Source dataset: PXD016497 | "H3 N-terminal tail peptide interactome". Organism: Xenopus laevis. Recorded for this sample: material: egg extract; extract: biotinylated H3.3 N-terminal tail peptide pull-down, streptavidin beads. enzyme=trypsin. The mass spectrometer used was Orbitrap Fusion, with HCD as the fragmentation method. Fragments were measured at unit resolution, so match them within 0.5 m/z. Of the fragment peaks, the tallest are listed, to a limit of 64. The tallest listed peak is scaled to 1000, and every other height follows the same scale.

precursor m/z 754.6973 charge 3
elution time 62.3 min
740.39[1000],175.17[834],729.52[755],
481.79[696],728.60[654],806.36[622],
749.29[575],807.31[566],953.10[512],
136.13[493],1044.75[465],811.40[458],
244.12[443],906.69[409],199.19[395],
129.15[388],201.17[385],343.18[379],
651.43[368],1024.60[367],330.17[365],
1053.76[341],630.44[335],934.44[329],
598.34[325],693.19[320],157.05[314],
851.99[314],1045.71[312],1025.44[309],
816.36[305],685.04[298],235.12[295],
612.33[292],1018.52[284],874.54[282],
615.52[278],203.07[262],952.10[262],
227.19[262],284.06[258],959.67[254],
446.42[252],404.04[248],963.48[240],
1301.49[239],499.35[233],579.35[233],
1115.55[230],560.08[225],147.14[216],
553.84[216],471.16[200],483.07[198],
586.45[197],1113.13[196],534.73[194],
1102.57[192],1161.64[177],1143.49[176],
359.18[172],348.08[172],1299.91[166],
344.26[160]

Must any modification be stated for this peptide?
The answer is no.

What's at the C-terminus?
Residue: arginine (R).

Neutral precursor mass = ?
Subtract 1.00728 from the m/z and multiply the result by 3: 2261.070 Da.

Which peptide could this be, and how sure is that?
TTRSNMDSMFEAYIGNLRR
ID confidence: near certain, 99%

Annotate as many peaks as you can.
m/z 136.13: imm(Y)
m/z 175.17: y1+
m/z 203.07: b2+
m/z 359.18: b3+
m/z 404.04: b7++
m/z 446.42: b4+
m/z 586.45: b10++
m/z 615.52: y5+
m/z 728.60: y6+
m/z 806.36: b7+
m/z 851.99: y14++
m/z 874.54: y7-NH3+
m/z 1024.60: b9+
m/z 1044.75: b18++